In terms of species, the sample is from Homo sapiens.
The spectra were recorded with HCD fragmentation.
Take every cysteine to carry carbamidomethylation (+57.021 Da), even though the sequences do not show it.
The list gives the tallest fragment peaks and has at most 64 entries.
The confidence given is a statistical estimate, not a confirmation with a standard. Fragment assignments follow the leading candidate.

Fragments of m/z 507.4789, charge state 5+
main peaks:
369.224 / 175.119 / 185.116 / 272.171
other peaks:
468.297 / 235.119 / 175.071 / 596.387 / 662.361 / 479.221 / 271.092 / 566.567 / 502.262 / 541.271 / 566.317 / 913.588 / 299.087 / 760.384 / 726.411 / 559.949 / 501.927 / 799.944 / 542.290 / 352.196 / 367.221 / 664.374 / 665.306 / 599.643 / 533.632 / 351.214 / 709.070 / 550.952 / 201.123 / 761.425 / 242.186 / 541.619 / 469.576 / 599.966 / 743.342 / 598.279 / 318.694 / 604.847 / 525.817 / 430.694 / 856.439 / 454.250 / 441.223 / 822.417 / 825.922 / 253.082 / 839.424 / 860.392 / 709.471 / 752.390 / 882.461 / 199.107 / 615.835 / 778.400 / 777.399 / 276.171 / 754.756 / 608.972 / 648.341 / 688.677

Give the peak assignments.
- y3, 369.224
- y1, 175.119
- y3^2, 185.116
- y2, 272.171
- y4, 468.297
- internal-PH, 235.119
- b2, 175.071
- y5, 596.387
- y12^2, 662.361
- y13^2, 726.411
- b16^3, 559.949
- y14^2, 799.944
- y3-17, 352.196
- y14^3, 533.632
- y3-18, 351.214
- y19^3, 709.070
- internal-LK, 242.186
- y11^2, 604.847
- y9^2, 525.817
- b8, 822.417
- b16^2, 839.424
- y6, 709.471
- internal-FK, 276.171
- y20^3, 754.756
- b17^3, 608.972

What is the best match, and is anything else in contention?
SSPHGKDLLFKDSAHGFLKVPPR 99%

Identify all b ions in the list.
b2, b8, b16 and b17.